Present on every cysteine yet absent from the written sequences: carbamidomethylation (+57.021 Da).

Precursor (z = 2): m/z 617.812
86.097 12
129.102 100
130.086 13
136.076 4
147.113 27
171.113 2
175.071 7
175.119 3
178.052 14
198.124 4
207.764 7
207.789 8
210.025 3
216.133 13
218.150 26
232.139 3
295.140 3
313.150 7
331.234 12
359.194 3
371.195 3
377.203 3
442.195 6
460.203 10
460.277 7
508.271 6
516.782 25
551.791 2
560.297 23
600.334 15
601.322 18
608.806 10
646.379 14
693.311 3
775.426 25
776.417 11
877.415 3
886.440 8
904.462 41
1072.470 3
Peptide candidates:
1. DSKEESVELAK - 99%
Chemical formula: C51H87N13O22
Theoretical neutral mass: 1233.6089 Da
Matched intensity: 77%
Cleavages seen: 9 of 10
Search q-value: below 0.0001
Protein: ATP-dependent Clp protease ATP-binding subunit ClpX (clpX, A0A9R0P2Y3)
Taxon: Amycolatopsis mediterranei
Observed mass: 1233.609 Da
Fragment annotation: 129.102 y1-H2O, 904.462 y8, 147.113 y1, 218.150 y2, 516.782 y9 2+, 775.426 y7, 560.297 y10 2+, 646.379 y6, 216.133 int SK, 130.086 y1-NH3, 86.097 imm L/I, 331.234 y3, 608.806 precursor-H2O 2+, 460.203 b4, 313.150 b3-H2O, 460.277 y4, 175.071 a2, 442.195 b4-H2O, 508.271 y9-NH3 2+, 198.124 int SK-H2O

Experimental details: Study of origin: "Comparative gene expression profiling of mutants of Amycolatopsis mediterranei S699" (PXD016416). Origin (species): Amycolatopsis mediterranei S699. The protease here was trypsin. Tandem mass spectra were obtained on Q Exactive.